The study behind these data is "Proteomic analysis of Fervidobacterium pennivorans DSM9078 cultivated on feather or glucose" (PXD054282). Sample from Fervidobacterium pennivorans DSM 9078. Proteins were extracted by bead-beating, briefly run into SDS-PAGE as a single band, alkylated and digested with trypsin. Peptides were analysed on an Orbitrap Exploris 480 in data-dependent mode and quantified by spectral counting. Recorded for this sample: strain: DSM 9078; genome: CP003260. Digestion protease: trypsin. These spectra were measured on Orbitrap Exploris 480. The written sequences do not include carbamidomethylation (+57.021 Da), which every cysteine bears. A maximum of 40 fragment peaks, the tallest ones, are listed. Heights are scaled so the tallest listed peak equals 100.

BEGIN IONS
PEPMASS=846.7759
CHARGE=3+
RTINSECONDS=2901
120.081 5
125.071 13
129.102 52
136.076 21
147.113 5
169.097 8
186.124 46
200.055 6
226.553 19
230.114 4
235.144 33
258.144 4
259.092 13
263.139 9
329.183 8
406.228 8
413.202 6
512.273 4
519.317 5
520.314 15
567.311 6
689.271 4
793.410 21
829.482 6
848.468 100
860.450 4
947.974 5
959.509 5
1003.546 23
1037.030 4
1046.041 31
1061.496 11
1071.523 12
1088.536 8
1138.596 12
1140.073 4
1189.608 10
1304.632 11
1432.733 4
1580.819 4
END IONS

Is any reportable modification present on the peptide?
No, there is none to report.

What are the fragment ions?
120.081 is immonium F; 129.102 is y1-18; 136.076 is immonium Y; 147.113 is y1; 235.144 is a2; 258.144 is y2-18; 263.139 is b2; 413.202 is internal-PVSE; 512.273 is internal-PVSEV; 567.311 is y4; 793.410 is y6; 860.450 is b8; 947.974 is y16(2+); 959.509 is b9; 1003.546 is y8; 1037.030 is y18-18(2+); 1046.041 is y18(2+); 1138.596 is y20(2+); 1189.608 is y10; 1304.632 is y11; 1432.733 is y12

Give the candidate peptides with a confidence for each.
#1 YVGKPVSEVFKDGEPLPEYKEK	99%